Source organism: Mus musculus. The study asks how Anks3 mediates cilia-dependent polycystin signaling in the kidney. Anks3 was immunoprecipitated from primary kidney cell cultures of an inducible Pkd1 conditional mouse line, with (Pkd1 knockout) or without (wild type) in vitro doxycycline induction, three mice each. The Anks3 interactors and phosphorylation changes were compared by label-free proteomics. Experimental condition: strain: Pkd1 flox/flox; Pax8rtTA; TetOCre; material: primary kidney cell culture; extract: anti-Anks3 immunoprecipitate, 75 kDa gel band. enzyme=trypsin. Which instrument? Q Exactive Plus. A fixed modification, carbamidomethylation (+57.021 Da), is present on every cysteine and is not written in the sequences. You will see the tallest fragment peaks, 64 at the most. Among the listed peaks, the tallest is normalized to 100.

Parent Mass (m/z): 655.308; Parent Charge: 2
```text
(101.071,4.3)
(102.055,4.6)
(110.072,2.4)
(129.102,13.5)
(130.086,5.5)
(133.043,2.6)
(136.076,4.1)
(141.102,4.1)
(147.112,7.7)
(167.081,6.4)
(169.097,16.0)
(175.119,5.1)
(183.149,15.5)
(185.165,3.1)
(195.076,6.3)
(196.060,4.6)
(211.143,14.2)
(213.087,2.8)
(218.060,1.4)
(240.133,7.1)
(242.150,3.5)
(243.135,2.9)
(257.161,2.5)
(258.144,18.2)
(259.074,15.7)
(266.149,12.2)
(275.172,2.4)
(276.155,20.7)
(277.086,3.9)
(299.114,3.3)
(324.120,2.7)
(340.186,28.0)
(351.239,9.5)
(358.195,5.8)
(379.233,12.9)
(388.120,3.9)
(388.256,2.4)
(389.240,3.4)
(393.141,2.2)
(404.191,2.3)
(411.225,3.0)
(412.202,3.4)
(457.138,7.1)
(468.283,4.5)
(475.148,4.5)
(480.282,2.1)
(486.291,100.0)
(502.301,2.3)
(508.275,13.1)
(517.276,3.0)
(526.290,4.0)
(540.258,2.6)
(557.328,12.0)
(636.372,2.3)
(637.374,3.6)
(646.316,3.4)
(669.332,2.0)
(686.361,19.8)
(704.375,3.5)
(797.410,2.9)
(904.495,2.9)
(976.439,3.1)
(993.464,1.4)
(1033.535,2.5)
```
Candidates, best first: {"EM(ox)ESIW(ox)NLQK": "90%"}
Modified residues: oxidation on M2 and oxidation on W6
Matched intensity: 21%
Cleavages seen: 7 of 9
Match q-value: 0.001
Source protein: FMR1-interacting protein NUFIP2 (Nufip2, Q5F2E7)
Protein's organism: Mus musculus
Order taken from the database: E1-M2, S4-I5
Peak assignments:
* 147.112 = y1
* 275.172 = y2
* 388.256 = y3
* 502.301 = y4
* 704.375 = y5
* 904.495 = y7
* 1033.535 = y8
* 517.276 = y8^2+
* 277.086 = b2
* 129.102 = y1-H2O
* 130.086 = y1-NH3
* 257.161 = y2-H2O
* 258.144 = y2-NH3
* 213.087 = b2-CH4SO
* 259.074 = b2-H2O
* 388.120 = b3-H2O
* 475.148 = b4-H2O
* 102.055 = a1
* 101.071 = Q immonium